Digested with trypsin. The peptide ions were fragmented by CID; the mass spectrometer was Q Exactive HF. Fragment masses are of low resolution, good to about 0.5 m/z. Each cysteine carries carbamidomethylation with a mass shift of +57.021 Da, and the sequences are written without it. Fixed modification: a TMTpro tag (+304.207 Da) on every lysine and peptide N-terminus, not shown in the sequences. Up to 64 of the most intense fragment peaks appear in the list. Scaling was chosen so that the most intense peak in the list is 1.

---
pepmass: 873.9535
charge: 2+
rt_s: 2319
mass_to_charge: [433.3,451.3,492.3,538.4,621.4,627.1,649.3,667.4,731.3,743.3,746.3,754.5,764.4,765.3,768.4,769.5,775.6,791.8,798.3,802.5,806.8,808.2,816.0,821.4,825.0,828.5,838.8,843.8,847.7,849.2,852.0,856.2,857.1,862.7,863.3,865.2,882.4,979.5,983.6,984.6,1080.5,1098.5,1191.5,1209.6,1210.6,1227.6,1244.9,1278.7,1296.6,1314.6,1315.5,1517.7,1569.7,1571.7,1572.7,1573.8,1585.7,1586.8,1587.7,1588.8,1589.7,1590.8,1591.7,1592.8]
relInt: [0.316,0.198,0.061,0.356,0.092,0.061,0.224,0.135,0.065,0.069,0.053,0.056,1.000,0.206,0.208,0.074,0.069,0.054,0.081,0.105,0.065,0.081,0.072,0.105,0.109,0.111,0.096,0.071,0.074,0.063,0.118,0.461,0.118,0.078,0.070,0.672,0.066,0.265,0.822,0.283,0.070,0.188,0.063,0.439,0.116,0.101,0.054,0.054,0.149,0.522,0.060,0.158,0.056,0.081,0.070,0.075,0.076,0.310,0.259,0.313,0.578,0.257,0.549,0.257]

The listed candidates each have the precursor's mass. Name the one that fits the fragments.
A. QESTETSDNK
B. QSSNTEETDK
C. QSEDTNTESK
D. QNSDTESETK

C
Matched ions (b and y): 6 for A, 7 for B, 18 for C and 6 for D.

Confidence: very strong, 99%
Identified fragments: 451.3 y(1), 538.4 y(2), 667.4 y(3), 768.4 y(4), 882.4 y(5), 983.6 y(6), 1098.5 y(7), 1227.6 y(8), 1314.6 y(9), 433.3 b(1), 649.3 b(3), 764.4 b(4), 979.5 b(6), 1209.6 b(8), 1296.6 b(9), 746.3 b(4)-H2O, 1191.5 b(8)-H2O, 621.4 a(3), 865.2 precursor-H2O²⁺, 765.3 b(4) iso1, 769.5 y(4) iso1, 984.6 y(6) iso1, 1210.6 b(8) iso1, 1315.5 y(9) iso1